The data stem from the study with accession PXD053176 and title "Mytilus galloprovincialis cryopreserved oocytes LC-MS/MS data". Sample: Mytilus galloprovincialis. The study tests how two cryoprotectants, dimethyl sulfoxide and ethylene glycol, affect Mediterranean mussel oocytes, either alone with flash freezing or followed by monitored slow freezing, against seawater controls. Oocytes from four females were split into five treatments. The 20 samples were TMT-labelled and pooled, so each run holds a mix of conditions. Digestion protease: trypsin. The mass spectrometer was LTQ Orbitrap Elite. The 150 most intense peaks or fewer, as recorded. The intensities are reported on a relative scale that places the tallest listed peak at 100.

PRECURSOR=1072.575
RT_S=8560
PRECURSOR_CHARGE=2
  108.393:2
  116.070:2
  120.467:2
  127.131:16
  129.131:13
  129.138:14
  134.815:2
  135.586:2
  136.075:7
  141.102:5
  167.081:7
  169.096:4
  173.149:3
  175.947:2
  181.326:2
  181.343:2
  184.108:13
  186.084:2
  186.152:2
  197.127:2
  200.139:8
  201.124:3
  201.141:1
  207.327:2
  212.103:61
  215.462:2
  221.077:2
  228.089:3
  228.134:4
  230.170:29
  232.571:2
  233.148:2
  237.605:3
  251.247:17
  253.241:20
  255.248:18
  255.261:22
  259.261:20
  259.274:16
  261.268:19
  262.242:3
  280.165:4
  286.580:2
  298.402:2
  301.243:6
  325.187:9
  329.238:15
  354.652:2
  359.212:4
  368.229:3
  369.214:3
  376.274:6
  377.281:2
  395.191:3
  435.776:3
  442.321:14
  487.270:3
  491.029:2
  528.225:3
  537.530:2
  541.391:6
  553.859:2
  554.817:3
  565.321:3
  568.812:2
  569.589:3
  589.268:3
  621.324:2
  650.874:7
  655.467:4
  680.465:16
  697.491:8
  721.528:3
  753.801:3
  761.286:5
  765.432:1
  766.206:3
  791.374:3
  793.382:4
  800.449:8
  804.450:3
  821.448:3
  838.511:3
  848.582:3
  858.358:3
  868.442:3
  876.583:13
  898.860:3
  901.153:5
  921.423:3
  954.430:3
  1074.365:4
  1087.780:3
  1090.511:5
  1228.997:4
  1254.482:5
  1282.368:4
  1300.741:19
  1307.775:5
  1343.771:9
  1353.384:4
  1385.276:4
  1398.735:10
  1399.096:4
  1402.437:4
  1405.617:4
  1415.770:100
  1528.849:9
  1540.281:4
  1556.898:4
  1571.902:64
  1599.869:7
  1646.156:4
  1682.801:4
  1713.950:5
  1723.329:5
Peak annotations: [(221.077, "y2 +SD"), (329.238, "b1 +[TMT6plex]-V"), (442.321, "b2 +I"), (541.391, "b3 +V"), (697.491, "b4 +R"), (1300.741, "b9"), (650.874, "b9^2"), (1415.770, "b10 +D"), (1528.849, "b11 +L"), (800.449, "b12^2 +A"), (528.225, "y5-NH3"), (793.382, "y14-H2O^2"), (680.465, "b4-NH3"), (876.583, "b6-NH3"), (1398.735, "b10-NH3"), (301.243, "a1"), (325.187, "internal PNI"), (136.075, "Y immonium"), (230.170, "cleaved tag"), (127.131, "tag reporter"), (129.131, "tag reporter"), (129.138, "tag reporter")]
Proposed peptide: [TMT6plex]-VIVRPVYEDDLAPNISD
Probability: 99%
Mods: a TMT 6/10/11-plex tag on the N-terminus
Formula: C93[13C]4H155N22[15N]O31
Explained intensity: 38%
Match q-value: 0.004
From protein: Uncharacterized protein (MGAL_10B021921, A0A8B6EXQ9)
Species: Mytilus galloprovincialis